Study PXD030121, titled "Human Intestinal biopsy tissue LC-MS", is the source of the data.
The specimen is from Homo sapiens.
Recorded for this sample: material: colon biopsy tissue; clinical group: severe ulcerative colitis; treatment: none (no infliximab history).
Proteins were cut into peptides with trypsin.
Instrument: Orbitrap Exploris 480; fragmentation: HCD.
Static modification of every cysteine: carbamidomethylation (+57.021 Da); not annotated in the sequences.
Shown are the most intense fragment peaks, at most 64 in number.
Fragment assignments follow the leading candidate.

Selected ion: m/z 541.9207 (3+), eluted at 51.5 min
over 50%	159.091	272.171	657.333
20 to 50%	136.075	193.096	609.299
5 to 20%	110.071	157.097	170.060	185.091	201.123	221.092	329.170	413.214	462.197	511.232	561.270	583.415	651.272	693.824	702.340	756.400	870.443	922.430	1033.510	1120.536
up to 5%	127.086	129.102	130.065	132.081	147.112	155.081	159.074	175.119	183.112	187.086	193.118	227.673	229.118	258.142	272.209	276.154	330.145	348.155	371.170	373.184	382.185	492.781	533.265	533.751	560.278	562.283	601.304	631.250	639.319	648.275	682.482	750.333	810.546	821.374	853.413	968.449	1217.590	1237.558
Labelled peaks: y1 (147.112); y2 (276.154); y3 (413.214); y4 (560.278); y5 (657.333); y5^2+ (329.170); y6 (756.400); y7 (870.443); y8 (1033.510); y9 (1120.536); y10 (1217.590); y10^2+ (609.299); y11^2+ (702.340); b2 (221.092); y1-18 (129.102); y2-18 (258.142); y5-18 (639.319); y7-17 (853.413); y11-17^2+ (693.824); a2 (193.096); internal-PS-28 (157.097); internal-PS (185.091); internal-PSY-18 (330.145); internal-PSY (348.155); internal-WPS (371.170); internal-PFH (382.185); internal-PSYN (462.197); internal-PFHE (511.232); imm H (110.071); imm Y (136.075); imm W (159.091)
Ranking: {"GYWPSYNVPFHEK": "firm, 99%"}
Elemental formula: C79H102N18O20; Calculated monoisotopic mass: 1622.7518 Da; Mass error: -7.1 ppm; Intensity explained: 67%; Bond coverage: 11 of 12; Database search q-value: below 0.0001; Protein: Phospholipase B-like 1 (PLBD1, Q6P4A8); Location: 396-408; Organism: Homo sapiens; Measured neutral mass: 1622.740 Da; Order taken from the database: G1-Y2